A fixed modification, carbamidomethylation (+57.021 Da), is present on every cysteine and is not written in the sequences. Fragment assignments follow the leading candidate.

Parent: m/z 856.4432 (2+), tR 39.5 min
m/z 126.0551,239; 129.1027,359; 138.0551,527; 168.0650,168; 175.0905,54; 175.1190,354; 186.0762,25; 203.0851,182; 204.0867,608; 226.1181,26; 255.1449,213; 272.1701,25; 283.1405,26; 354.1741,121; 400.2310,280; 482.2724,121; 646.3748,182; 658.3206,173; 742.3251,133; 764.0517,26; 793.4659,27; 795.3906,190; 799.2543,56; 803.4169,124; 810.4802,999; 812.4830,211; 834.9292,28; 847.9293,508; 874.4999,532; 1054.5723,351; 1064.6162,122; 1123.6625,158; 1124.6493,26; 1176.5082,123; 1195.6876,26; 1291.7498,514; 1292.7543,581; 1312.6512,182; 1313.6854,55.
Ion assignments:
- y1, 175.1190
- y2-NH3, 255.1449
- y2, 272.1701
- b3, 400.2310
- b5, 658.3206
- precursor-NH3(2+), 847.9293
- y10, 1054.5723
- y12, 1312.6512
Shortlist: {"RKDEEPTPFSGPVPR": "fairly confident, 90%"}
Theoretical neutral mass: 1710.8689 Da; Error: +1.7 ppm; Share of listed intensity explained: 24%; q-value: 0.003; Source protein: Uncharacterized membrane protein At3g27390 (At3g27390, Q8GUM4); Protein positions: 314-328; Precursor neutral mass: 1710.872 Da; Residues the ladder does not order: R1-D3, P6-V13

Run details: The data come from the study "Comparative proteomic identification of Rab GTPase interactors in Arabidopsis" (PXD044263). Sample from Arabidopsis thaliana. Sample conditions: strain: Col-0; material: roots; treatment: naphthyl acetic acid; dose: 5 µM; time: 3 days after treatment (17 days growth); medium: 0.3x Murashige and Skoog, 1% sucrose, liquid; extract: anti-GFP co-immunoprecipitation of crosslinked microsomes. The protein sample was treated with trypsin for digestion. The experiment used Q Exactive as its mass spectrometer.